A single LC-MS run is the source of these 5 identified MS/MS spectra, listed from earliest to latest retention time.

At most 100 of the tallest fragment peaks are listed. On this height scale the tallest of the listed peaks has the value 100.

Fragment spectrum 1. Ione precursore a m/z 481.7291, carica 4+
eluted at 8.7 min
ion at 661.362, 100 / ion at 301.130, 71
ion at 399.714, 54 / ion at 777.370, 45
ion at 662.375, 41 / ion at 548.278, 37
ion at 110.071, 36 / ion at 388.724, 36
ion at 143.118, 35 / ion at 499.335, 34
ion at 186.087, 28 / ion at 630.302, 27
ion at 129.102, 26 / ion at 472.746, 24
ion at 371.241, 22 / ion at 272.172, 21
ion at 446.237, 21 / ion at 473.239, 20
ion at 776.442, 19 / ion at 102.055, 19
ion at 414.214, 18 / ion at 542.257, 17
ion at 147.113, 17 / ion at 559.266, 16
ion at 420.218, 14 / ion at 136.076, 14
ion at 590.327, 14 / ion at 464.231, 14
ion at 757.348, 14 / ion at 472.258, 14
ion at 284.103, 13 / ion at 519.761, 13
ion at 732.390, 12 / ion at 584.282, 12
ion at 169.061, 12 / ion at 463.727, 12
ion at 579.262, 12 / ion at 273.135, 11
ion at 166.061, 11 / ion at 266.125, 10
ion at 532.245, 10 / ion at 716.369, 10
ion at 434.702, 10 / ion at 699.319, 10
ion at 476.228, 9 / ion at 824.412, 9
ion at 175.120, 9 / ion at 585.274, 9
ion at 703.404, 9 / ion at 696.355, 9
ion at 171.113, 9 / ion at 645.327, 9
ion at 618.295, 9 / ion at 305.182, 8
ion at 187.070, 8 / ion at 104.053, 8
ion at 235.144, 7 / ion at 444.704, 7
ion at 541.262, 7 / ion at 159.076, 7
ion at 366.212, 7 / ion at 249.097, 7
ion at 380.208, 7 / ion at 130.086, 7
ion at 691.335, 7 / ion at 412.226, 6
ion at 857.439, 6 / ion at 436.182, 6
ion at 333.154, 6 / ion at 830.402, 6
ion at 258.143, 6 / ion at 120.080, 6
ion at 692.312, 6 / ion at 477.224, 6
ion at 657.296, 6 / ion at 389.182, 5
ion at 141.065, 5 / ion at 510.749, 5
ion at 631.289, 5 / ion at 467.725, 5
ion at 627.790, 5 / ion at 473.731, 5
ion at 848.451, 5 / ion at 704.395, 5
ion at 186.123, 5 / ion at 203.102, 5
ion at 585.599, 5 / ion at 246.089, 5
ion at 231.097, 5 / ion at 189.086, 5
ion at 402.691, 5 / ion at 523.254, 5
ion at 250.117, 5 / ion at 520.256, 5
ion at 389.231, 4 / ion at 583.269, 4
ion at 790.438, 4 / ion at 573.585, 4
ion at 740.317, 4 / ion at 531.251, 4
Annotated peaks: y1 +K = 147.113, y3 +HQ = 412.226, y6 +SEE = 757.348, y13^3 = 542.257, y14^3 +E = 585.274, b2 +GL = 171.113, b9^2 = 519.761, b10^2 +E = 584.282, b11^2 +S = 627.790, b12^2 +E = 692.312, y1-H2O = 129.102, y1-NH3 = 130.086, y2-NH3 = 258.143, y4-H2O = 523.254, y6-NH3 = 740.317, y7-H2O^2 = 434.702, y11-H2O^2 = 657.296, b8-NH3^2 = 467.725, b9-H2O^2 = 510.749, a2 = 143.118, precursor-H2O^4 = 477.224, immonium E = 102.055, immonium H = 110.071, immonium F = 120.080
Peptide: GLEHRPFNSESEEHQK, probability 0.99
Formula: C81H122N26O29
From protein: GSCFA domain protein (Celly_0692, F0RBR0)
Residues the ladder does not order: G1-L2, H4-S9, H14-Q15
Probable second peptide in the scan: YHIQTSGR, 2+, precursor 481.25. Ions: y1 = 175.120, b2 = 301.130, b3 = 414.214, y4 = 420.218, y5 = 548.278, y6 = 661.362

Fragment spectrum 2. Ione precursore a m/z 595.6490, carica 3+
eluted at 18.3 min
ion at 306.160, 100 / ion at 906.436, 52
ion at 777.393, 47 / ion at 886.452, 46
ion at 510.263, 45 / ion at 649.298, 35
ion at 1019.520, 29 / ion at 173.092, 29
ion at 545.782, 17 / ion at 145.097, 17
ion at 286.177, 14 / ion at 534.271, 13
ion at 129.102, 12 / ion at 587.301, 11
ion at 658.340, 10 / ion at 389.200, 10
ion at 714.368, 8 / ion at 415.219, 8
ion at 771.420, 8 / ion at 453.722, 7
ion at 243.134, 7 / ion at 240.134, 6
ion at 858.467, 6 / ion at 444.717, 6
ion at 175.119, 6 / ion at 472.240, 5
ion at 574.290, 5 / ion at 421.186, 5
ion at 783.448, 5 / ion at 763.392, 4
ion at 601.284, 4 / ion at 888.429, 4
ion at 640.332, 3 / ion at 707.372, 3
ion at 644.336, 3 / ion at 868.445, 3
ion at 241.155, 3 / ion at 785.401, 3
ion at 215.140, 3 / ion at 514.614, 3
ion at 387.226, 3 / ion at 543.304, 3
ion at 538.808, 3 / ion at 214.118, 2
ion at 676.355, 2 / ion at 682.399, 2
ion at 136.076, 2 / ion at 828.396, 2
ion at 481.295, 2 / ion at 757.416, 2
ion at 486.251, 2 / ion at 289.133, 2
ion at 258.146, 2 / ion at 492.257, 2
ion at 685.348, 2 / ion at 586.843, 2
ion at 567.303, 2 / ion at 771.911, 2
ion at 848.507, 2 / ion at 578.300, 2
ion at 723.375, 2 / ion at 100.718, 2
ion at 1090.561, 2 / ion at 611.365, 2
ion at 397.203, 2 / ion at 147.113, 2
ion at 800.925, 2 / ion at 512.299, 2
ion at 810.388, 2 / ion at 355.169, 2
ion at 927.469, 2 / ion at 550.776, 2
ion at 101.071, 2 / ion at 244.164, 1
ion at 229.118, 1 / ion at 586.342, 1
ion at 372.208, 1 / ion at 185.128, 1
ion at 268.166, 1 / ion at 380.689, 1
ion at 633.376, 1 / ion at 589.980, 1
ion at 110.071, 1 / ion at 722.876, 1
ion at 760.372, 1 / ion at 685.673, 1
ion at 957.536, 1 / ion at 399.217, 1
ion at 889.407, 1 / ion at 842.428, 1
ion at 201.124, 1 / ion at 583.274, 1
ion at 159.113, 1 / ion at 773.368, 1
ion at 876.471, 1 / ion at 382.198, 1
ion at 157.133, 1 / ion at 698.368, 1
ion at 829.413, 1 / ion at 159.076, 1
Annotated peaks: y1 +K = 147.113, y6 = 644.336, y7 +L = 757.416, y8 +T = 858.467, y9 +V = 957.536, y14^2 = 707.372, b3 +KGW = 372.208, b8 = 828.396, b9 +V = 927.469, y1-H2O = 129.102, y4-NH3 = 389.200, y14-H2O^2 = 698.368, b8-H2O = 810.388, immonium H = 110.071
Peptide: KGWPGNSTVTLTHSATK, probability 0.90
Formula: C78H125N23O25
From protein: Bifunctional protein FolD (folD, F0RF32)
Residues the ladder does not order: K1-W3, P4-T8, T12-T16
Probable second peptide in the scan: TALEKDIDMR, 2+, precursor 596.30. Ions: b2 = 173.092, y1 = 175.119, b3 = 286.177, y2 = 306.160, b4 = 415.219, y3 = 421.186, y4 = 534.271, y5 = 649.298, b6 = 658.340, b7 = 771.420, y6 = 777.393, b8 = 886.452, y7 = 906.436, y8 = 1019.520, y9 = 1090.561

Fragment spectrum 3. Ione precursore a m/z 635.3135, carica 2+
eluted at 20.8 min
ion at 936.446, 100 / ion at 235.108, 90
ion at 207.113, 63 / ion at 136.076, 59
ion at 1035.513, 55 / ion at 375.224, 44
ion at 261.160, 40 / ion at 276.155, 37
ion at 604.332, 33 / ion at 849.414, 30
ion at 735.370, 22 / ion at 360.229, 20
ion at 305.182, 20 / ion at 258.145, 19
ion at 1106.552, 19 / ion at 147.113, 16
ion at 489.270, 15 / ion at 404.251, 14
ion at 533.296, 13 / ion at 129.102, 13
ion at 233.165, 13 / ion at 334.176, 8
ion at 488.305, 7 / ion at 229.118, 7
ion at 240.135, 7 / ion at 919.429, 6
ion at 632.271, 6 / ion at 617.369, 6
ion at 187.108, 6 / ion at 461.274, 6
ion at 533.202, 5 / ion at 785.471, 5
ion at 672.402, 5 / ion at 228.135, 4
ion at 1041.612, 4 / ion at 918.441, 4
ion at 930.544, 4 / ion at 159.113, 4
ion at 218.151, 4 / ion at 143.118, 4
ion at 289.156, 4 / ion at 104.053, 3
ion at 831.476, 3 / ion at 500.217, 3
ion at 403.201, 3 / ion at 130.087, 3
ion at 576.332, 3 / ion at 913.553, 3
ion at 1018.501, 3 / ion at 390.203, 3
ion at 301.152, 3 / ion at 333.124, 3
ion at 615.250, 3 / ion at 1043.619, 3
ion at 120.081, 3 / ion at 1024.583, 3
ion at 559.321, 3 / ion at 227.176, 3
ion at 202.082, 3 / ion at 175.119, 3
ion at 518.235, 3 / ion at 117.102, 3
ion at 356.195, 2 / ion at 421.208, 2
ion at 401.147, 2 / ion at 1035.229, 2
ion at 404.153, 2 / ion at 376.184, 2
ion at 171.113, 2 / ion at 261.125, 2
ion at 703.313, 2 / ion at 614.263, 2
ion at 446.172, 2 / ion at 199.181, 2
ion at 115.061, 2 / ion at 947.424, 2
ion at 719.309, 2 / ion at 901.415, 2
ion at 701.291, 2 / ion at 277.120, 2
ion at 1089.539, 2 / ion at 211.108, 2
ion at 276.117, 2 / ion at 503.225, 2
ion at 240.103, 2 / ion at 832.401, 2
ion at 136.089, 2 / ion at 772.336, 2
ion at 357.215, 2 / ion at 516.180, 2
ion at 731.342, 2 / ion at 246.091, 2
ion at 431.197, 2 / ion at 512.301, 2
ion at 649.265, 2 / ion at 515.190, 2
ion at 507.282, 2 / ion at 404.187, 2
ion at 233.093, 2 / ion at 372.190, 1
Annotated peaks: y1 +K = 147.113, y2 +A = 218.151, y3 +S = 305.182, y4 +V = 404.251, y5 +E = 533.296, y6 +A = 604.332, y7 +M = 735.370, y8 +N = 849.414, y9 +S = 936.446, y10 +V = 1035.513, y11 +A = 1106.552, b2 +YA = 235.108, b3 +V = 334.176, b4 +S = 421.208, y1-H2O = 129.102, y1-NH3 = 130.087, y9-H2O = 918.441, b4-H2O = 403.201, b6-NH3 = 649.265, b9-H2O = 947.424, a2 = 207.113, internal AV-CO = 143.118, internal VS-CO = 159.113, internal AV = 171.113, internal VS = 187.108, internal SN = 202.082, internal EV-H2O = 211.108, internal EV = 229.118, internal AVS-H2O = 240.135, internal NM = 246.091, internal AVS = 258.145, internal VSN = 301.152, internal SNM = 333.124, internal AVSN = 372.190, internal MAEV = 431.197, internal NMAE = 446.172, immonium M = 104.053, immonium Y = 136.076
Peptide: YAVSNMAEVSAK, probability 0.99
Formula: C54H88N14O19S
From protein: Beta-ketoacyl-[acyl-carrier-protein] synthase III (fabH, F0RGR7)
Residues the ladder does not order: none

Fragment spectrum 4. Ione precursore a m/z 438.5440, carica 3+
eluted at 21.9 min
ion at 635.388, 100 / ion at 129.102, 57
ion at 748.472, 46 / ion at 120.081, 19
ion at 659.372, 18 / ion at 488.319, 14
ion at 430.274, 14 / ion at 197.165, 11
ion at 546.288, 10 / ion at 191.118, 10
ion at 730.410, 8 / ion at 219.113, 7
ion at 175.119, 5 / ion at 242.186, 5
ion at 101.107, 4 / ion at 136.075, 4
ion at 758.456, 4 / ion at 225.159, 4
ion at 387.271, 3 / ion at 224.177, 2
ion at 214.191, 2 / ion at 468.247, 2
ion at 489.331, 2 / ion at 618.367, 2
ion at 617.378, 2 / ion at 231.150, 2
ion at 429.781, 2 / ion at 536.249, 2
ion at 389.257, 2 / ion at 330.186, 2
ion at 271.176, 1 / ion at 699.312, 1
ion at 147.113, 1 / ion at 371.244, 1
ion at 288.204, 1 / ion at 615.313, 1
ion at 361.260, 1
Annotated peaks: y1 +K = 147.113, y4 +SAY = 468.247, y5 +F = 615.313, b4 = 536.249, b5 +Y = 699.312, y1-H2O = 129.102, immonium K = 101.107, immonium F = 120.081, immonium Y = 136.075
Peptide: YRDTYFSAYK, probability 0.90
Formula: C62H84N14O18
From protein: Acetate--CoA ligase (Celly_1908, F0RCN4)
Residues the ladder does not order: Y1-T4, S7-Y9
Probable second peptide in the scan: KIFTVLR, 2+, precursor 438.79. Ions: y1 = 175.119, b2 = 242.186, y2 = 288.204, y3 = 387.271, b3 = 389.257, y4 = 488.319, y5 = 635.388, y6 = 748.472

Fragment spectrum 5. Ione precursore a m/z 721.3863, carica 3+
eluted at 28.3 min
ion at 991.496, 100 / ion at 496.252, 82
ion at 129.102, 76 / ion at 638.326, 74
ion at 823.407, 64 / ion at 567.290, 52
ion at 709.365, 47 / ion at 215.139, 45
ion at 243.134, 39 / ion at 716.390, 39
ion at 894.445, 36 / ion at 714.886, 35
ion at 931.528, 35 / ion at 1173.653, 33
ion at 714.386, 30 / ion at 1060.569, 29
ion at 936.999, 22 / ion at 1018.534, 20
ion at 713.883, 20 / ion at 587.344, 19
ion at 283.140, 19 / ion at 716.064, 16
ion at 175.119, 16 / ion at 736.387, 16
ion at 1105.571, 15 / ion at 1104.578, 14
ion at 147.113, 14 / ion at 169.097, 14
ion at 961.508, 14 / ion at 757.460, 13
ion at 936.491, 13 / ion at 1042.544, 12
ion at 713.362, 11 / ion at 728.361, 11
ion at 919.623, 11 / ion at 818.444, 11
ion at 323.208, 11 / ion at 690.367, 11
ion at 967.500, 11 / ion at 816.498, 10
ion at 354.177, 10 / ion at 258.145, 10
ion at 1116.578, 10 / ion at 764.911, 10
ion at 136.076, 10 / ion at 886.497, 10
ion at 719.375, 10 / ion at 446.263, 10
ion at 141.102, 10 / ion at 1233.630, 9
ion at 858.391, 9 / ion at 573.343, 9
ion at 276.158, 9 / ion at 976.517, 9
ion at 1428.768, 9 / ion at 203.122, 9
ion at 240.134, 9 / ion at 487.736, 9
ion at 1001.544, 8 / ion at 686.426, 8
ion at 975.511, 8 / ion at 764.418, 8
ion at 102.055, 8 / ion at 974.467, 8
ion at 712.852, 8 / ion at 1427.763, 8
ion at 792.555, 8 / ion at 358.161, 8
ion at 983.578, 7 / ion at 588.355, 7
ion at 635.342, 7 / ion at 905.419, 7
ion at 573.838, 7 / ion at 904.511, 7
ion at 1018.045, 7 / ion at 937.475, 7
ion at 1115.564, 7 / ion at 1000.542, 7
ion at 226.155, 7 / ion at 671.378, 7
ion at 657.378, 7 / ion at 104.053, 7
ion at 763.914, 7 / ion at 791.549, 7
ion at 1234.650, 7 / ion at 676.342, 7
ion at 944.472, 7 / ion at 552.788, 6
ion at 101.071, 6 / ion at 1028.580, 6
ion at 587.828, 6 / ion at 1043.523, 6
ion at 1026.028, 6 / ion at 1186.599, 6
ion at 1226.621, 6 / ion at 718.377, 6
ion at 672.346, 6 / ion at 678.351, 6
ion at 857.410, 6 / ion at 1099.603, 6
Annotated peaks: y1 +K = 147.113, y2 +E = 276.158, y4 +GI = 446.263, y9 = 975.511, y10 +E = 1104.578, y10^2 = 552.788, y13^2 +PPK = 713.883, y14^2 +T = 764.418, b5 = 635.342, b6 +T = 736.387, y1-H2O = 129.102, y2-H2O = 258.145, b6-H2O = 718.377, b6-NH3 = 719.375, b11-H2O = 1226.621, b13-NH3^2 = 728.361, immonium E = 102.055, immonium M = 104.053, immonium Y = 136.076, y13^2 13C = 714.386, y13^2 13C2 = 714.886, y9 13C = 976.517
Peptide: KYTEITPPKEGDLMIGIEK, probability 0.90
Formula: C97H160N22O31S
From protein: S1/P1 nuclease (Celly_0503, F0RA09)
Residues the ladder does not order: K1-I5, P7-K9, G11-I15, G16-I17

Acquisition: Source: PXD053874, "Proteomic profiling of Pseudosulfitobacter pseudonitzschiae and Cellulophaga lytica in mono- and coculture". Organisms in this study: Cellulophaga lytica and Pseudosulfitobacter pseudonitzschiae. Experimental condition: material: cells from agar colonies; medium: RMAR agar (1.2% agar). The peptides result from digestion with trypsin. Mass spectrometer: Orbitrap Exploris 480. Fragmentation method: HCD.